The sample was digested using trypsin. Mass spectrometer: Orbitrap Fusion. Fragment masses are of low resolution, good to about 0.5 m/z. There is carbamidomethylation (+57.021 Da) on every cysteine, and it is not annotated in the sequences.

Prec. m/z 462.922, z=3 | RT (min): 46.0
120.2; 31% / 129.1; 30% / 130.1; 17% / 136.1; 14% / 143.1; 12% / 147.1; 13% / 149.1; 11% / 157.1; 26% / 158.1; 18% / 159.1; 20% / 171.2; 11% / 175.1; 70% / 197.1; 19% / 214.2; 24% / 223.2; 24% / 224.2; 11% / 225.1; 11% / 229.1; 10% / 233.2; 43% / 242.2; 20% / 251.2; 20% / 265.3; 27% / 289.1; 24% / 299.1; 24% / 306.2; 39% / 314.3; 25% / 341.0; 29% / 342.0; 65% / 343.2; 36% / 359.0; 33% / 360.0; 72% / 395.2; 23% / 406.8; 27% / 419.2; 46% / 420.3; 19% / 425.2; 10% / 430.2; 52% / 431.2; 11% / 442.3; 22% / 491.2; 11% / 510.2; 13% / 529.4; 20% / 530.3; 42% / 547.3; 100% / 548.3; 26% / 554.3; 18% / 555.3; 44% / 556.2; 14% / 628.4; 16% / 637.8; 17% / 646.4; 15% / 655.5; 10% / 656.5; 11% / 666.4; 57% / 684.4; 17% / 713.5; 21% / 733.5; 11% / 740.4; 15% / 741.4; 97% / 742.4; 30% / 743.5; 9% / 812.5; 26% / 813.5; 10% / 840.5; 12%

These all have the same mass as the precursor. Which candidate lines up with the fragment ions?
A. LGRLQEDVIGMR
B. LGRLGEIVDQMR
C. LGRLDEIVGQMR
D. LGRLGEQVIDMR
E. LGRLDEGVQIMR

Answer: E (LGRLDEGVQIMR).

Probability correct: 99%
Identified fragments: {"y4": 547.3, "b7": 741.4, "y1": 175.1, "b6-H2O": 666.4, "y3": 419.2, "b5": 555.3, "y4-NH3 or y9²⁺": 530.3, "y2": 306.2, "b7 M+1": 742.4, "y1-H2O": 157.1, "y4 M+1": 548.3, "y2-NH3": 289.1, "b6": 684.4, "y11²⁺": 637.8, "y5-H2O or y11-H2O²⁺": 628.4, "y5": 646.4, "b5 M+1": 556.2, "b8": 840.5, "a2": 143.1, "b2": 171.2}